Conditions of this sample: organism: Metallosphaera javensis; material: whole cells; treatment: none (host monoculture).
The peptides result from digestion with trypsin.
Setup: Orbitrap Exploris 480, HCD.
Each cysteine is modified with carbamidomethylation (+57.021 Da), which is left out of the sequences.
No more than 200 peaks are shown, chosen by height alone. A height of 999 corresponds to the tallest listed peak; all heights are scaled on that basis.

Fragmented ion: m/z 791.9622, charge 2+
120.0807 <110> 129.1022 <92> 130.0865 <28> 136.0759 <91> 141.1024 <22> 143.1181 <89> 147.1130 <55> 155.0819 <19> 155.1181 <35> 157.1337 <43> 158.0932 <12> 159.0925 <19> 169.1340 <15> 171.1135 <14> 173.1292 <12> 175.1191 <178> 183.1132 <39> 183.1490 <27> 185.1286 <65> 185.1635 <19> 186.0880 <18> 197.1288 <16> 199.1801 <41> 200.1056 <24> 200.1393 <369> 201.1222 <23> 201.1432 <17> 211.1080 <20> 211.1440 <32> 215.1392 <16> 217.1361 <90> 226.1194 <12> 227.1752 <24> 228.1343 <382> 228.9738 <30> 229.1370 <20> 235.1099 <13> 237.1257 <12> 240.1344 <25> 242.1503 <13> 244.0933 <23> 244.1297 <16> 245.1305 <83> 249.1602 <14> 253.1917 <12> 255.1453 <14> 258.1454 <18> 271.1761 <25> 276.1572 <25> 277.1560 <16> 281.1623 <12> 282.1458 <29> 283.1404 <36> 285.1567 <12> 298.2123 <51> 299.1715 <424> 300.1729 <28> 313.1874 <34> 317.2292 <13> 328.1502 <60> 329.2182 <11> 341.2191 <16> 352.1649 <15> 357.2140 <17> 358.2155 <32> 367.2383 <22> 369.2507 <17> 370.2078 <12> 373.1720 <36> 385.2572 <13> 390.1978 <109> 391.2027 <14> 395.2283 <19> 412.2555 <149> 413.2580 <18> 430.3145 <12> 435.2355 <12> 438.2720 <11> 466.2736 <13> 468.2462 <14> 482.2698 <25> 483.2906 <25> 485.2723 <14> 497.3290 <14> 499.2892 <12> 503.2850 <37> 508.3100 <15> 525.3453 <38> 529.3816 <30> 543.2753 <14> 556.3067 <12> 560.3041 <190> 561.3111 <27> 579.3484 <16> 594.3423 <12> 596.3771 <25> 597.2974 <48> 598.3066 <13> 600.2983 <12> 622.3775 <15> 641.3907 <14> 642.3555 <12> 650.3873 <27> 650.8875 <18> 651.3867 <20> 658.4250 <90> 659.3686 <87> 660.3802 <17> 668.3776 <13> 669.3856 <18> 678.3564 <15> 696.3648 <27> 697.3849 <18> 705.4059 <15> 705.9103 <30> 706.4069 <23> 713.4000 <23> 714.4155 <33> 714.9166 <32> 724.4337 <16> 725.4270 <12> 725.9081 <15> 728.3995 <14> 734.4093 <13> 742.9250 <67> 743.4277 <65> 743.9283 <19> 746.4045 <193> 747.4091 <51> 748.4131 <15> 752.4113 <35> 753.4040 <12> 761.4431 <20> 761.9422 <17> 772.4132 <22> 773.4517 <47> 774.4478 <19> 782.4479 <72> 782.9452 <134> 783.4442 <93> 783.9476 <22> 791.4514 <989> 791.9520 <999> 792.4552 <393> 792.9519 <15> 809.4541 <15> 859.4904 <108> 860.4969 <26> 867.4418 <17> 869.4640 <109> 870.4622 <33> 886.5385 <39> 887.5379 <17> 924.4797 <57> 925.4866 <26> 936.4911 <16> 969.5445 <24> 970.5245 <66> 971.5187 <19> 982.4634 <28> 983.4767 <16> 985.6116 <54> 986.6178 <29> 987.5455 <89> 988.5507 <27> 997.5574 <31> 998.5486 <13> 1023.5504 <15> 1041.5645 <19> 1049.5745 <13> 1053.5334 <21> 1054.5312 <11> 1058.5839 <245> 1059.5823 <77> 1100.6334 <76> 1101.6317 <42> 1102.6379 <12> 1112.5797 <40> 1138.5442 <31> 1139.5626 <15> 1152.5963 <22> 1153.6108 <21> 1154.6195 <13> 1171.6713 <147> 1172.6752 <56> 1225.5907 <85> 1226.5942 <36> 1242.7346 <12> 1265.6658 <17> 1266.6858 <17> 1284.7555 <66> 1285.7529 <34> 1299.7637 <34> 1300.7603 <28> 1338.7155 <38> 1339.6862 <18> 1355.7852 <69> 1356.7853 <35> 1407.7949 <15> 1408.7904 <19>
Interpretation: NIALLAQISVGINEK [0.99]
PTMs: none | Molecular formula: C70H123N19O22 | Error: +0.5 ppm | Share of listed intensity explained: 41% | Bonds covered: 13 of 14 | Precursor neutral mass: 1581.910 Da
Labelled peaks:
- y1-H2O, 129.10
- y1-NH3, 130.09
- GI-CO internal, 143.12
- y1, 147.11
- IA-CO internal, 157.13
- GI internal, 171.11
- IS-CO internal, 173.13
- IS-H2O internal, 183.11
- IA internal, 185.13
- LL-CO internal, 199.18
- a2, 200.14
- IS internal, 201.12
- a2+i, 201.14
- b2-NH3, 211.11
- SVG-H2O internal, 226.12
- LL internal, 227.18
- b2, 228.13
- b2+i, 229.14
- QI internal, 242.15
- NE internal, 244.09
- SVG internal, 244.13
- y2-H2O, 258.15
- a3, 271.18
- y2, 276.16
- b3-H2O, 281.16
- b3-NH3, 282.15
- GIN internal, 285.16
- IAL internal, 298.21
- b3, 299.17
- b3+i, 300.17
- LAQ internal, 313.19
- ISVG internal, 357.21
- ALLA internal, 369.25
- y3-NH3, 373.17
- y3, 390.20
- y3+i, 391.20
- b4-NH3, 395.23
- b4, 412.26
- b4+i, 413.26
- y4-H2O, 485.27
- y4, 503.29
- b5-NH3, 508.31
- b5, 525.35
- y5-NH3, 543.28
- y5, 560.30
- y5+i, 561.31
- b6-NH3, 579.35
- b6, 596.38
- y6, 659.37
- y13-H2O^2, 669.39
- b7, 724.43
- y7-H2O, 728.40
- y7, 746.40
- y7+i, 747.41
- y7+2i, 748.41
- y8, 859.49
- y8+i, 860.50
- y9-H2O, 969.54
- y9-NH3, 970.52
- y9, 987.55
- y9+i, 988.55
- y10-NH3, 1041.56
- y10, 1058.58
- y10+i, 1059.58
- y11, 1171.67
- y11+i, 1172.68
- y12, 1284.76
- y12+i, 1285.75
- y13, 1355.79
- y13+i, 1356.79
Likely interfering peptide: MLISGVDDGYFPLR/2 at m/z 791.90, with y1 175.12, b2 245.13, b3 358.22, y3 385.26, y6 752.41, y7 867.44, y8 982.46, y11 1225.59